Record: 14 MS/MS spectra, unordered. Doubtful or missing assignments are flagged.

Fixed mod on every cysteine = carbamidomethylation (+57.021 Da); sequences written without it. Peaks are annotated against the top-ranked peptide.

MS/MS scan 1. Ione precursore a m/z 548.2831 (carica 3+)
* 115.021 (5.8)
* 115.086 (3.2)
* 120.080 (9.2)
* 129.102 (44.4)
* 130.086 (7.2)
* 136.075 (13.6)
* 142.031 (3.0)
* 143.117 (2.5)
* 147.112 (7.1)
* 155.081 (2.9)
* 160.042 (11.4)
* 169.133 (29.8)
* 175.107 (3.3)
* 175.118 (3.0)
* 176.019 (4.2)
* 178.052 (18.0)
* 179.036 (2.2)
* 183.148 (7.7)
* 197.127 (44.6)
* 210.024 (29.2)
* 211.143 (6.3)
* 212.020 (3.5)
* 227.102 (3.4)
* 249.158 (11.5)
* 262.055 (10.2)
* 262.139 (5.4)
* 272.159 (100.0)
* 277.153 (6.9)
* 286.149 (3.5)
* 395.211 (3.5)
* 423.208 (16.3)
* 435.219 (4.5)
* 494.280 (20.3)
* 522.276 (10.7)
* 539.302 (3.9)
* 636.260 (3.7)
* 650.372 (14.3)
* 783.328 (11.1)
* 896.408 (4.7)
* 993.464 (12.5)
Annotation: immonium F (120.08); y1-H2O (129.10); y1-NH3 (130.09); y1 (147.11); y2 (262.14); b2 (286.15); a3 (395.21); b3 (423.21); a4 (494.28); b4 (522.28); y5 (636.26); b5 (650.37); y6 (783.33); y7 (896.41); y8 (993.46)
Matches: {"REHVKPLFNMEDK": "99%"}
Precursor error: -1.4 ppm
Bonds covered: 9 of 12
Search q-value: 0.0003
Protein: Bleomycin hydrolase (BLMH, Q13867)
Location: 255-267
Residues whose order the peaks leave open: R1-E2, N9-E11

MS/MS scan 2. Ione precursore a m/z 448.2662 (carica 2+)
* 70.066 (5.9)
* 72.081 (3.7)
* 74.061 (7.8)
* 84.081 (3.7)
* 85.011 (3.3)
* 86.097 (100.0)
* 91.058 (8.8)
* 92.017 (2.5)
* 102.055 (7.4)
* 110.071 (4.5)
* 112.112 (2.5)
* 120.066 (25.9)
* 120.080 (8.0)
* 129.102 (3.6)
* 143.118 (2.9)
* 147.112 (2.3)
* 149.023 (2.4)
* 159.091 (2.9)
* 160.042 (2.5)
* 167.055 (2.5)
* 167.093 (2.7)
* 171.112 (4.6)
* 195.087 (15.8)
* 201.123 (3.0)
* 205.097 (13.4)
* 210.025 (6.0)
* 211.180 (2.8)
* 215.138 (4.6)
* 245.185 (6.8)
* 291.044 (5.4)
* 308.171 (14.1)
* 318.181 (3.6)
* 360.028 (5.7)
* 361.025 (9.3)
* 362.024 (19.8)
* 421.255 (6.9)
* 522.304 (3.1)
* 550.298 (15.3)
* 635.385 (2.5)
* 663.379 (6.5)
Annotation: immonium T (74.06); immonium L/I (86.10); y1-H2O (102.06); immonium H (110.07); y1 (120.07); a2 (167.09); b2 (195.09); y2-H2O (215.14); b3 (308.17); b4 (421.26); a5 (522.30); b5 (550.30); a6 (635.39); b6 (663.38)
Matches: {"GHILELLT": "99%"}
Precursor error: +0.4 ppm
Bonds covered: 6 of 7
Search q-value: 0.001
Protein: Caspase-14 (CASP14, P31944)
Location: 200-207
Residues whose order the peaks leave open: G1-H2

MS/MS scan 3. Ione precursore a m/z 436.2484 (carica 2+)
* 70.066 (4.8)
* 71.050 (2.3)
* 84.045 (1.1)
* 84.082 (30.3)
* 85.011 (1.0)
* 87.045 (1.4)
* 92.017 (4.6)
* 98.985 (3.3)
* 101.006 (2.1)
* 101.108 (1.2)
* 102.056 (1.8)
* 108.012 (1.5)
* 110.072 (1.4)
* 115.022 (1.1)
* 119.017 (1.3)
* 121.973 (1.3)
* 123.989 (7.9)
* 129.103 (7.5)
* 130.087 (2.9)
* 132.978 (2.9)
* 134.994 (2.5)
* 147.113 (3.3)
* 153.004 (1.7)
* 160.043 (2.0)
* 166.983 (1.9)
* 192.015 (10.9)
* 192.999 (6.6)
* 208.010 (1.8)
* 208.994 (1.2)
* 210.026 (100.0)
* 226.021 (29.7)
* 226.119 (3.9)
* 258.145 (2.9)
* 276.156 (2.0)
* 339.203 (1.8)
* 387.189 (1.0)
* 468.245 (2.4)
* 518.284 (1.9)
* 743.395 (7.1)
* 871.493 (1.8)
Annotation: immonium P (70.07); immonium E-H2O (84.05); immonium K-NH3 (84.08); a1 (101.11); immonium E (102.06); y1-H2O (129.10); y1-NH3 (130.09); y1 (147.11); y2-H2O (258.15); y2 (276.16); y3-H2O (387.19); y4 (518.28); y6 (743.40); precursor (871.49)
Matches: {"KPQLEEK": "80%", "anything else": "20%"}

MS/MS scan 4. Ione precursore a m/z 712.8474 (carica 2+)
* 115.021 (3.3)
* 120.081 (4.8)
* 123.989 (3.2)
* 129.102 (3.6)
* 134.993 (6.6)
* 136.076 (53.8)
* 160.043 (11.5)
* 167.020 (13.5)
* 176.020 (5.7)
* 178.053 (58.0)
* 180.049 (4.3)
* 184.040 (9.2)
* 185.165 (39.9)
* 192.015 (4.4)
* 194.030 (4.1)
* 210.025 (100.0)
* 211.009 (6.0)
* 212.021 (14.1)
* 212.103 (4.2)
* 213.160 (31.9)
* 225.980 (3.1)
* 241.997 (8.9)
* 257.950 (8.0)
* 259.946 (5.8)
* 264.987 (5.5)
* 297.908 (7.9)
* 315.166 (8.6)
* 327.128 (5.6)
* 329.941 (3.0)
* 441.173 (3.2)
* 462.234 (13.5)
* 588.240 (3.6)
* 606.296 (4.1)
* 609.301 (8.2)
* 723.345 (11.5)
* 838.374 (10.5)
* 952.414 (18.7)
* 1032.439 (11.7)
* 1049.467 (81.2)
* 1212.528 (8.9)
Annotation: immonium F (120.08); y1-H2O (129.10); immonium Y (136.08); a2 (185.17); int PN (212.10); b2 (213.16); y3 (315.17); int PND (327.13); int PNDN (441.17); y4 (462.23); int PNDNF (588.24); y5 (609.30); y6 (723.35); y7 (838.37); y8 (952.41); y9-NH3 (1032.44); y9 (1049.47); y10 (1212.53)
Matches: {"VLYPNDNFFE[Dehydrated]GK": "85%", "anything else": "15%"}
Precursor error: +2.1 ppm
Bonds covered: 8 of 11
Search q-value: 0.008
Residues whose order the peaks leave open: V1-L2, E10-K12

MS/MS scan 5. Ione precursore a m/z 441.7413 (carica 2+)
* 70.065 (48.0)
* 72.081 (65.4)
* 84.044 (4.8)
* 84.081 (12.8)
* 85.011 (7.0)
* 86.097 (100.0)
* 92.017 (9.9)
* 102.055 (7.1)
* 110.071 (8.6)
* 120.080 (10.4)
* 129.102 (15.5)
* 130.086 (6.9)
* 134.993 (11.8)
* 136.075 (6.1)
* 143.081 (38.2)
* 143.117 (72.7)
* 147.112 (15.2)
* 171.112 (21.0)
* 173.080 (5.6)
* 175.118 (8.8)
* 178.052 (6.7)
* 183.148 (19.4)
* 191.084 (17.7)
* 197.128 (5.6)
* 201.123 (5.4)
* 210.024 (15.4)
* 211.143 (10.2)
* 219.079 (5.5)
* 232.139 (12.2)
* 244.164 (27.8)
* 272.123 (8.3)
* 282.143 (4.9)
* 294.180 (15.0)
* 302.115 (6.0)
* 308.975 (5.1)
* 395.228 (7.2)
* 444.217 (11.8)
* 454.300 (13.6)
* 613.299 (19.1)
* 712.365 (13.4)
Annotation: immonium V (72.08); immonium K-NH3 (84.08); immonium L/I (86.10); immonium F (120.08); y1-H2O (129.10); y1-NH3 (130.09); a2 (143.12); y1 (147.11); b2 (171.11); int SM-CO (191.08); int SM (219.08); y2 (294.18); y3 (395.23); y5 (613.30); y6 (712.37)
Matches: {"GLVSMTFK": "99%"}
Precursor error: -0.0 ppm
Bonds covered: 5 of 7
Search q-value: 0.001
Protein: Oxaloacetate tautomerase FAHD1, mitochondrial (FAHD1, Q6P587)
Location: 208-215
Residues whose order the peaks leave open: G1-L2, S4-M5

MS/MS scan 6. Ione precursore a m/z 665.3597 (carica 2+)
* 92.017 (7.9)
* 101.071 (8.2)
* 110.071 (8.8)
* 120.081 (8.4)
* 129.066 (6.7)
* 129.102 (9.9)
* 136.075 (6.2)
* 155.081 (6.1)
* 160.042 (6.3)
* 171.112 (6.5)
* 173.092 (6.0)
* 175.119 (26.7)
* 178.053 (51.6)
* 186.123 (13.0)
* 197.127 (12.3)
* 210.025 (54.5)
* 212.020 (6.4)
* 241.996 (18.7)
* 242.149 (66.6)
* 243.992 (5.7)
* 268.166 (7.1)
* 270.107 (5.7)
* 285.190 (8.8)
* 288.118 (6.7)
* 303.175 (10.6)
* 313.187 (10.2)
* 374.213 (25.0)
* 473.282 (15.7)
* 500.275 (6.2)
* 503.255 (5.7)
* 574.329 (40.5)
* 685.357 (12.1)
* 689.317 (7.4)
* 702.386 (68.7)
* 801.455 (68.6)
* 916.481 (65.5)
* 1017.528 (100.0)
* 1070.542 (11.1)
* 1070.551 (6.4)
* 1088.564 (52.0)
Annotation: a2 (101.07); b2 (129.07); int AT-H2O (155.08); int GL (171.11); int AT (173.09); y1 (175.12); b3 (242.15); int ATD-H2O (270.11); a4 (285.19); int ATD (288.12); y2 (303.18); b4 (313.19); y3 (374.21); y4 (473.28); y5 (574.33); y6-NH3 (685.36); y6 (702.39); y7 (801.46); y8 (916.48); y9 (1017.53); y10-H2O (1070.55); y10 (1088.56)
Matches: {"AGLATDVQTVAQR": "99%"}
Precursor error: +0.0 ppm
Bonds covered: 11 of 12
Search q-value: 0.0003
Protein: Proteasome subunit beta type-3 (PSMB3, P49720)
Location: 54-66
Residues whose order the peaks leave open: A1-G2

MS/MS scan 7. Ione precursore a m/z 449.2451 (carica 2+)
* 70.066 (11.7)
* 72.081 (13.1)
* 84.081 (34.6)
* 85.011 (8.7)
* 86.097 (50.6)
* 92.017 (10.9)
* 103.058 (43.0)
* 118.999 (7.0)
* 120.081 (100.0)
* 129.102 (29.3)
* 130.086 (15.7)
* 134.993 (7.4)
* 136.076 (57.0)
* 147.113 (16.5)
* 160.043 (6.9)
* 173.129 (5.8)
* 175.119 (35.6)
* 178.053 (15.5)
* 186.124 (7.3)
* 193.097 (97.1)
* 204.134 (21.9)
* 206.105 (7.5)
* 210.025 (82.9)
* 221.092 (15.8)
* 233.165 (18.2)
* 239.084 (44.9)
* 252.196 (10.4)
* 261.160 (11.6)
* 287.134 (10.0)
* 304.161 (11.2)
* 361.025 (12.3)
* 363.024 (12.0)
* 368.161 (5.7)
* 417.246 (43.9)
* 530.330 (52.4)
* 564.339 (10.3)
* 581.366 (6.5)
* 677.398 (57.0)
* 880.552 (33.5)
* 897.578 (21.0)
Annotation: immonium L/I (86.10); immonium F (120.08); immonium Y (136.08); y1 (175.12); a2 (193.10); b2 (221.09); int FL-CO (233.17); int FL (261.16); y2-NH3 (287.13); y2 (304.16); b3 (368.16); y3 (417.25); y4 (530.33); y5 (677.40)
Matches: {"GYFLIER": "98%"}
Precursor error: +0.0 ppm
Bonds covered: 5 of 6
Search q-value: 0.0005
Protein: Pro-cathepsin H (CTSH, P09668)
Location: 311-317
Residues whose order the peaks leave open: G1-Y2

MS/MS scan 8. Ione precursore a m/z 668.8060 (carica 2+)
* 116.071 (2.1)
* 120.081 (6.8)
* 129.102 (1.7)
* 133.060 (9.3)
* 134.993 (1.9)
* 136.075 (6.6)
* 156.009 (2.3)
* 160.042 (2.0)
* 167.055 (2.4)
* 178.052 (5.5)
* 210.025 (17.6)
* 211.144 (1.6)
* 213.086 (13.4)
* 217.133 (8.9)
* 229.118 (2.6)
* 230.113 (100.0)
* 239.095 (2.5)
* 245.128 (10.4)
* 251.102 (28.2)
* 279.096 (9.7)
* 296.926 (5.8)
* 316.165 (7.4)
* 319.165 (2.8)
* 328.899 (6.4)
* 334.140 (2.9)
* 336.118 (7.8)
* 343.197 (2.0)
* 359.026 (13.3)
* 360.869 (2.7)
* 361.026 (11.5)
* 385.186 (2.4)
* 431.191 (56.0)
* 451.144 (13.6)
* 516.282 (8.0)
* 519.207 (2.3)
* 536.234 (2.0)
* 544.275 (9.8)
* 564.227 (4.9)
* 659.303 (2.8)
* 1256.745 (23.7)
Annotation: immonium F (120.08); y1 (133.06); immonium Y (136.08); int LP (211.14); y2-NH3 (213.09); int PF-CO (217.13); int DL (229.12); y2 (230.11); int PF (245.13); a2 (251.10); b2 (279.10); int PFA (316.17); int FAD (334.14); b3 (336.12); y3 (343.20); int PFAD (431.19); b4 (451.14); a5 (536.23); int PFADI (544.28); b5 (564.23); y6-NH3 (659.30)
Matches: {"DYGDLPFADIPN": "99%"}
Precursor error: -0.6 ppm
Bonds covered: 7 of 11
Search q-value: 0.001
Protein: Arginase-1 (ARG1, P05089)
Location: 49-60
Residues whose order the peaks leave open: D1-Y2, P6-D9

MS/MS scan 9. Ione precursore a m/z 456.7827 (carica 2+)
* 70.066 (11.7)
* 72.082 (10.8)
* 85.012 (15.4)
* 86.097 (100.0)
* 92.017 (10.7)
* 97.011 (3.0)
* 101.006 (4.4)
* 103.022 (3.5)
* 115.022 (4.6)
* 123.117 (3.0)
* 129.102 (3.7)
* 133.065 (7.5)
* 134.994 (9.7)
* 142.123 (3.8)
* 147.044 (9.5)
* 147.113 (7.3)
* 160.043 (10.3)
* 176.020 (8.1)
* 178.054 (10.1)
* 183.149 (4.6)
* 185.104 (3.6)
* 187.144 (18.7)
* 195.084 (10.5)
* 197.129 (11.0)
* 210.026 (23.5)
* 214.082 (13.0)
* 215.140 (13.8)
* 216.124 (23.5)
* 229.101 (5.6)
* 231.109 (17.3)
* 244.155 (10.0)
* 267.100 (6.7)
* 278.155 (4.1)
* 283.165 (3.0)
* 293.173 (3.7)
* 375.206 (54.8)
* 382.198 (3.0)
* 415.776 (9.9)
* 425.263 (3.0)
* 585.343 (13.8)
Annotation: immonium P (70.07); immonium L/I (86.10); y1-H2O (129.10); y1 (147.11); a2 (187.14); b2-H2O (197.13); b2 (215.14); int PM (229.10); y2 (278.16); y5++ (293.17); y3 (375.21); y5 (585.34)
Matches: {"LTLPLPMK": "98%"}
Precursor error: -0.6 ppm
Bonds covered: 5 of 7
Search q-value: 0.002
Protein: Ubiquitin carboxyl-terminal hydrolase 15 (USP15, Q9Y4E8)
Location: 464-471
Residues whose order the peaks leave open: L1-T2, P4-L5

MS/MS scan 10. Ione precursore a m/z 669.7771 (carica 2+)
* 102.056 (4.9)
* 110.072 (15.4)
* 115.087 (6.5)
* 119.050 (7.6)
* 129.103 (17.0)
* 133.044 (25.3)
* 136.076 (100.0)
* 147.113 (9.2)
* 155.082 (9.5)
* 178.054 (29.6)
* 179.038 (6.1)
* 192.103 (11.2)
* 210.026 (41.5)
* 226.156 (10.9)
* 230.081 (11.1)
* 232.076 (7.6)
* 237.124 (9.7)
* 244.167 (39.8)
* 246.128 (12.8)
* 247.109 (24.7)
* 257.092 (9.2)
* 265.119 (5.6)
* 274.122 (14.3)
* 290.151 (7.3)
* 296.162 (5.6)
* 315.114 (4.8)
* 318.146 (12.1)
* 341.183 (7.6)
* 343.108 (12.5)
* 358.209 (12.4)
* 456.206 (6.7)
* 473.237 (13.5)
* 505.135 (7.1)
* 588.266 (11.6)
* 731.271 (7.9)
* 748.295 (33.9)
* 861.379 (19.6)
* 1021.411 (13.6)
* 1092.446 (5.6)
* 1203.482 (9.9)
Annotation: y1-H2O (129.10); immonium C(cam) (133.04); immonium Y (136.08); y1 (147.11); int T[Dehydrated]A (155.08); y2-H2O (226.16); int AC (232.08); y2 (244.17); int CL-CO (246.13); b2 (247.11); int CL (274.12); a3 (290.15); int T[Dehydrated]AC (315.11); b3 (318.15); y3-NH3 (341.18); y3 (358.21); y4-NH3 (456.21); y4 (473.24); int CDDN (505.14); y5 (588.27); y6-NH3 (731.27); y6 (748.30); y7 (861.38); y8 (1021.41); y9 (1092.45)
Matches: {"YT[Dehydrated]ACLCDDNPK": "85%", "anything else": "15%"}
Precursor error: +1.2 ppm
Bonds covered: 9 of 10
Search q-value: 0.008
Protein: Prolactin-inducible protein (PIP, P12273)
Location: 86-96
Residues whose order the peaks leave open: Y1-T2

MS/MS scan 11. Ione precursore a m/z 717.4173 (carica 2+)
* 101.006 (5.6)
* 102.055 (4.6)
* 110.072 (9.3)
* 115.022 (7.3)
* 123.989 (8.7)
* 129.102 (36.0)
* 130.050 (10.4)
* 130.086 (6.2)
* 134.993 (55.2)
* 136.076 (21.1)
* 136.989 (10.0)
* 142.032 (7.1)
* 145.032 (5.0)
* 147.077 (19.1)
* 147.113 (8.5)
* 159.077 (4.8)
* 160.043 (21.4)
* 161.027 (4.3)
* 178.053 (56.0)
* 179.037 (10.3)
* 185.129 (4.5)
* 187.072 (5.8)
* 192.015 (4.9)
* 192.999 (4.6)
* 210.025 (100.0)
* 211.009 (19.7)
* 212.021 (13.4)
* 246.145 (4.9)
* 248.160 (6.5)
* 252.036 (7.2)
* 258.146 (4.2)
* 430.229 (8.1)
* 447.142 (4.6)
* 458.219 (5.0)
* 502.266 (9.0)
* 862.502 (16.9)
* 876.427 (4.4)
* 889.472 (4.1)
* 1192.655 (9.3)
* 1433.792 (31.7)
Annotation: y1-H2O (129.10); y1-NH3 (130.09); immonium Y (136.08); y1 (147.11); y2 (248.16); y8 (862.50); b9 (889.47); y12 (1192.66)
Matches: {"KLTASAPGYLAITK": "80%", "anything else": "20%"}

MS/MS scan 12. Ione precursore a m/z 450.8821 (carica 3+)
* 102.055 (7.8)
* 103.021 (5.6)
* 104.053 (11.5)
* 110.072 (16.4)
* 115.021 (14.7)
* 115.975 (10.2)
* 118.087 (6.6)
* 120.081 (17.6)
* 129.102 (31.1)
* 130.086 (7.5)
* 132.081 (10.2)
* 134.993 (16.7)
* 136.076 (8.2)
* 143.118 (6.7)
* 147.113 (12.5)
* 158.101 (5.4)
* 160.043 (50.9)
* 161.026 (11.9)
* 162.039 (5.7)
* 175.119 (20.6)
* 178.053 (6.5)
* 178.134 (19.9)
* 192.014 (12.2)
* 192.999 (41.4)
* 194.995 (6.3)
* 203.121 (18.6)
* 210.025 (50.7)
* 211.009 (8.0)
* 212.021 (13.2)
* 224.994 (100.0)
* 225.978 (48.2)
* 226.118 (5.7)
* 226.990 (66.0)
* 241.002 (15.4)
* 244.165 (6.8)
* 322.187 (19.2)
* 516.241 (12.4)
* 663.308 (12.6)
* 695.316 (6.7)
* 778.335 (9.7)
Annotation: immonium E (102.06); immonium M (104.05); immonium F (120.08); y1 (175.12); a2 (203.12); y4 (516.24); y5 (663.31); y6 (778.34)
Matches: {"MVVDKDFPEDR": "75%", "anything else": "25%"}

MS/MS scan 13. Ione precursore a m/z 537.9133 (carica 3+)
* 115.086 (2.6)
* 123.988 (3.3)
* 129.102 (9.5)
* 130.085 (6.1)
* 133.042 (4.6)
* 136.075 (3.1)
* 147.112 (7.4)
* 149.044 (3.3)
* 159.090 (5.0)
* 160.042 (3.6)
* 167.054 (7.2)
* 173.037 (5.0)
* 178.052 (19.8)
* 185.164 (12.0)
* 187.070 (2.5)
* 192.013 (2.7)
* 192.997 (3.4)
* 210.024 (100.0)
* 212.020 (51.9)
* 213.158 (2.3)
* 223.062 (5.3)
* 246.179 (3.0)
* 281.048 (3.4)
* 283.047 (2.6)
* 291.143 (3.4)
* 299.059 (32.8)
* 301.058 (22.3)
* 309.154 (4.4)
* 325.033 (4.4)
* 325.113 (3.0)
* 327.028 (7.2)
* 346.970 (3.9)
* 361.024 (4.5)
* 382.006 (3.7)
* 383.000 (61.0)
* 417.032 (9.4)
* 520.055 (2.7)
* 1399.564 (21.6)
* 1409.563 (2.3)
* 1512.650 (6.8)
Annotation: y1-H2O (129.10); y1-NH3 (130.09); immonium C(cam) (133.04); y1 (147.11); a2 (185.16); b2 (213.16); y2 (246.18); y11 (1399.56); y12 (1512.65)
Matches: {"VLTNCRDDMTCVK": "70%", "anything else": "30%"}

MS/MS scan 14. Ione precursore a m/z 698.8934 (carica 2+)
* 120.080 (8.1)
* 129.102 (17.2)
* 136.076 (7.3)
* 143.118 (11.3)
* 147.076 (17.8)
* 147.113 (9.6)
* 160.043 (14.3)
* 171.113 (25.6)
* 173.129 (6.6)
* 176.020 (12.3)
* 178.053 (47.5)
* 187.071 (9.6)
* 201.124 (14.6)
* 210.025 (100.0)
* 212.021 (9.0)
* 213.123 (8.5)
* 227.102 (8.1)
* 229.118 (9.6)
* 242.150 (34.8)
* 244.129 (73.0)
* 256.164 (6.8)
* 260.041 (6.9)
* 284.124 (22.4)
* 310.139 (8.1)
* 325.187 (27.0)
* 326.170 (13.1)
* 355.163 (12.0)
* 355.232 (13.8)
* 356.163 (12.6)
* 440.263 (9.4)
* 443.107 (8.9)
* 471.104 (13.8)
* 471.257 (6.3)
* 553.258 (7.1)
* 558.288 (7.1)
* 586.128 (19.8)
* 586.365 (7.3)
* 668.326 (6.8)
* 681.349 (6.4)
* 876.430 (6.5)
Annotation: a2 (143.12); y1 (147.08); b2 (171.11); y2-NH3 (227.10); b3 (242.15); y2 (244.13); int AAL (256.16); b4 (355.23)
Matches: {"VAALIQKLNSDPQ": "65%", "anything else": "35%"}

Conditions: Sample from Homo sapiens. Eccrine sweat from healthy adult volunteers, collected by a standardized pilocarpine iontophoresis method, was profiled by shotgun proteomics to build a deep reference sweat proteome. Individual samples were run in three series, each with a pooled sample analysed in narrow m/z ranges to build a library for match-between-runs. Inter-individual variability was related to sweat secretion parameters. The digest was prepared with trypsin. Source instrument: Q Exactive Plus. Peaks come from MaxQuant's processed lists, in which most multiply charged fragments are given as 1+.